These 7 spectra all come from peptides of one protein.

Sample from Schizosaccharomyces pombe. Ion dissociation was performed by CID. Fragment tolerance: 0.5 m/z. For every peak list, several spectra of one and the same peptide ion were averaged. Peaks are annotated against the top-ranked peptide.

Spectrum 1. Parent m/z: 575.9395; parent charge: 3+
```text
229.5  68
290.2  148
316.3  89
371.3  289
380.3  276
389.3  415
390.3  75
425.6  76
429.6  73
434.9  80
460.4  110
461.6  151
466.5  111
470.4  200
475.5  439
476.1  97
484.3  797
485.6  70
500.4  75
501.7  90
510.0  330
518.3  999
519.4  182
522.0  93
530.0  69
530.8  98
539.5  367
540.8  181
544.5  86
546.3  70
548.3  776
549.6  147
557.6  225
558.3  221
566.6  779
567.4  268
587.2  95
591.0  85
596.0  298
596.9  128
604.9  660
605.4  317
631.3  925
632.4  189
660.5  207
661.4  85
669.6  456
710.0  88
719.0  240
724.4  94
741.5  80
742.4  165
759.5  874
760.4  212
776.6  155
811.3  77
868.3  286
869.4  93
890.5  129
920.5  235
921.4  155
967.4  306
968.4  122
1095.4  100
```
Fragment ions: 290.2 [y2], 389.3 [y3], 518.3 [y4], 631.3 [y5], 316.3 [y5^2], 759.5 [y6], 380.3 [y6^2], 429.6 [y7^2], 501.7 [y9^2], 724.4 [b6], 811.3 [b7], 868.3 [b8], 434.9 [b8^2], 967.4 [b9], 484.3 [b9^2], 1095.4 [b10], 548.3 [b10^2], 604.9 [b11^2], 669.6 [b12^2], 719.0 [b13^2], 776.6 [b14^2], 500.4 [y4-18], 741.5 [y6-18], 742.4 [y6-17], 425.6 [b8-18^2], 475.5 [b9-18^2], 539.5 [b10-18^2], 596.0 [b11-18^2], 660.5 [b12-18^2], 710.0 [b13-18^2], 390.3 [y3 isotope], 519.4 [y4 isotope], 632.4 [y5 isotope], 760.4 [y6 isotope], 869.4 [b8 isotope], 968.4 [b9 isotope]
First choice: LHDQDDSGVQLEVDR (prob. 0.99)

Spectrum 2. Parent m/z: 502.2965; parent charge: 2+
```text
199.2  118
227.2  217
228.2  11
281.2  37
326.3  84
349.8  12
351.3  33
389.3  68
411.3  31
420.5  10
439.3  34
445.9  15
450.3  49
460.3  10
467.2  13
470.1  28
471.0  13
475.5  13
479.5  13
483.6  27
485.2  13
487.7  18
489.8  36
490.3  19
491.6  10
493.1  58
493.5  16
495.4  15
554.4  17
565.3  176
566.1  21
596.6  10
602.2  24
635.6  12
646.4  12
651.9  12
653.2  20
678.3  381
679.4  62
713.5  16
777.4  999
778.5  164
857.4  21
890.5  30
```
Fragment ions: 351.3 [y3], 450.3 [y4], 565.3 [y5], 678.3 [y6], 777.4 [y7], 389.3 [y7^2], 890.5 [y8], 227.2 [b2], 326.3 [b3], 439.3 [b4], 554.4 [b5], 857.4 [b8], 199.2 [a2], 411.3 [a4], 679.4 [y6 isotope], 778.5 [y7 isotope]
First choice: ILVIDVGM(+15.99)K (prob. 0.99)

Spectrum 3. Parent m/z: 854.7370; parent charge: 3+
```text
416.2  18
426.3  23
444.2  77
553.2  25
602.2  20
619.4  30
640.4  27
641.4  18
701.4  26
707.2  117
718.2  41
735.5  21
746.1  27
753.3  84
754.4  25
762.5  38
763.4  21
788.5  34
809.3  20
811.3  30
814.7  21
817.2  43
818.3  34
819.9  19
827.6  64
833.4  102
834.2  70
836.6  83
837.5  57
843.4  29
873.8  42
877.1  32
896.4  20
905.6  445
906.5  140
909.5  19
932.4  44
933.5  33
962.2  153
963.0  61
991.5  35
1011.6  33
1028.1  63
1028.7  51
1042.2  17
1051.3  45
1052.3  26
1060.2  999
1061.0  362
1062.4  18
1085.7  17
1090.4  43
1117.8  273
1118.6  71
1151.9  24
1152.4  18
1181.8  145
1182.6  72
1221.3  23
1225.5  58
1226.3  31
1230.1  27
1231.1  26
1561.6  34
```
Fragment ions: 602.2 [y5], 762.5 [y6], 833.4 [y7], 932.4 [y8], 827.6 [y15^2], 877.1 [y16^2], 905.6 [y17^2], 962.2 [y18^2], 1011.6 [y19^2], 1060.2 [y20^2], 707.2 [y20^3], 1117.8 [y21^2], 1181.8 [y23^2], 444.2 [b5], 640.4 [b7], 753.3 [b8], 909.5 [b10], 754.4 [b8 isotope], 763.4 [y6 isotope], 933.5 [y8 isotope]
First choice: LSGADPVLGVEM(+15.99)ASTGEVAC(+57.02)FGHNK (prob. 0.99)

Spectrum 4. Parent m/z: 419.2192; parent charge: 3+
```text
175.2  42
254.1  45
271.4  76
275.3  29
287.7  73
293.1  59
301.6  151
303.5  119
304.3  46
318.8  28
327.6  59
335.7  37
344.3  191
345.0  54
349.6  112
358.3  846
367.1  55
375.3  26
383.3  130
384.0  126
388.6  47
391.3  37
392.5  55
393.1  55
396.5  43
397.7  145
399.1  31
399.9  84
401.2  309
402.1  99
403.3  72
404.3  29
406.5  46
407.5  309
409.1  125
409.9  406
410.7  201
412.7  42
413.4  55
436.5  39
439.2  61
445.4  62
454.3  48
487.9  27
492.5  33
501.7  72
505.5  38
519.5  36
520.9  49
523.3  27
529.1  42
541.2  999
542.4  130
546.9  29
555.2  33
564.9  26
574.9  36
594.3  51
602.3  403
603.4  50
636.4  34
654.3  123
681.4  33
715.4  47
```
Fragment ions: 367.1 [y3], 454.3 [y4], 541.2 [y5], 654.3 [y6], 409.1 [y7^2], 254.1 [b2], 439.2 [b4], 602.3 [b5], 301.6 [b5^2], 715.4 [b6], 358.3 [b6^2], 349.6 [b6-17^2 or b6-18^2], 603.4 [b5 isotope]
First choice: RPANYISSGYK (prob. 0.99)

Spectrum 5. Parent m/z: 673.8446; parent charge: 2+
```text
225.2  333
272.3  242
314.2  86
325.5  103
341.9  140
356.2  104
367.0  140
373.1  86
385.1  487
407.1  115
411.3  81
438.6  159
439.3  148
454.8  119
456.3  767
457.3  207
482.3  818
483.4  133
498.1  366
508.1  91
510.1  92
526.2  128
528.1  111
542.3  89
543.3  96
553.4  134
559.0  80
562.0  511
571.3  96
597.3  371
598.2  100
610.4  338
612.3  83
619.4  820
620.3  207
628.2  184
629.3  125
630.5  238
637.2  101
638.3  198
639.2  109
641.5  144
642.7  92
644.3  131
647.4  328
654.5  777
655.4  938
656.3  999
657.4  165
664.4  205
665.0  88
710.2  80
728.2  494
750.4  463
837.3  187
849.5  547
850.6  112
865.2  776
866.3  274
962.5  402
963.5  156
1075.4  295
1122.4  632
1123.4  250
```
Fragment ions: 272.3 [y2], 482.3 [y4], 619.4 [y5], 750.4 [y6], 849.5 [y7], 962.5 [y8], 1122.4 [y9], 562.0 [y9^2], 630.5 [y10^2], 225.2 [b2], 498.1 [b4], 597.3 [b5], 728.2 [b6], 865.2 [b7], 1075.4 [b9], 710.2 [b6-18], 385.1 [b3 or y3], 665.0 [precursor-18^2], 483.4 [y4 isotope], 598.2 [b5 isotope], 620.3 [y5 isotope], 850.6 [y7 isotope], 866.3 [b7 isotope], 963.5 [y8 isotope], 1123.4 [y9 isotope]
First choice: SHC(+57.02)IVMHPLPR (prob. 0.99)

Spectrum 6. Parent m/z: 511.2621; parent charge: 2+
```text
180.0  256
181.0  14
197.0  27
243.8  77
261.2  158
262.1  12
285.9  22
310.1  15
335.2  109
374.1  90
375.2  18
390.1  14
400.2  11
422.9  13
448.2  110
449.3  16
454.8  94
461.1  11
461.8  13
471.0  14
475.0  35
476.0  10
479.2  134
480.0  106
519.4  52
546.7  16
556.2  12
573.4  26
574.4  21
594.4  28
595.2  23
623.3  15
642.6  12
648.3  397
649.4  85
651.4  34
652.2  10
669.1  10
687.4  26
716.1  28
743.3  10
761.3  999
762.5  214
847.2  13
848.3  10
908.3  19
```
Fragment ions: 335.2 [y2], 448.2 [y3], 519.4 [y4], 648.3 [y5], 761.3 [y6], 454.8 [y7^2], 261.2 [b2], 374.1 [b3], 687.4 [b6], 375.2 [b3 isotope], 449.3 [y3 isotope], 649.4 [y5 isotope]
First choice: LM(+15.99)IEAIC(+57.02)R (prob. 0.99)

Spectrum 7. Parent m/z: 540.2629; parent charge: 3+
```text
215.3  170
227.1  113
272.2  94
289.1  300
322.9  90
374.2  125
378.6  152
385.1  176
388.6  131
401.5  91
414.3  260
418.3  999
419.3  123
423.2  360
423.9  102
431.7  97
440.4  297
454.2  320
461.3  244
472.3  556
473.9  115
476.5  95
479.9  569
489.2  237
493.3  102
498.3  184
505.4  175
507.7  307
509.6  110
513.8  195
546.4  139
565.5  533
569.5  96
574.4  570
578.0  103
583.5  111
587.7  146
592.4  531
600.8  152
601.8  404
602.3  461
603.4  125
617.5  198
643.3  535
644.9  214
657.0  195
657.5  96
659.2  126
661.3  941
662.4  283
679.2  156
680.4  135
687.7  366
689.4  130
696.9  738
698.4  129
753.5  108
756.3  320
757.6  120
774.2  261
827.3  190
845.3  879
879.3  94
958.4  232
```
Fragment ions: 289.1 [y2], 418.3 [y3], 489.2 [y4], 546.4 [y5], 661.3 [y6], 774.2 [y7], 461.3 [y8^2], 574.4 [y10^2], 696.9 [y13^2], 753.5 [y14^2], 227.1 [b2], 385.1 [b4], 472.3 [b5], 698.4 [b7], 845.3 [b8], 423.2 [b8^2], 958.4 [b9], 479.9 [b9^2], 454.2 [b5-18], 592.4 [b12-18^2], 657.0 [b13-18^2], 419.3 [y3 isotope], 662.4 [y6 isotope]
First choice: ILGTSPEM(+15.99)IDGAENR (prob. 0.99)

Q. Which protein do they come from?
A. Multifunctional protein ura1 (ura1, Q09794).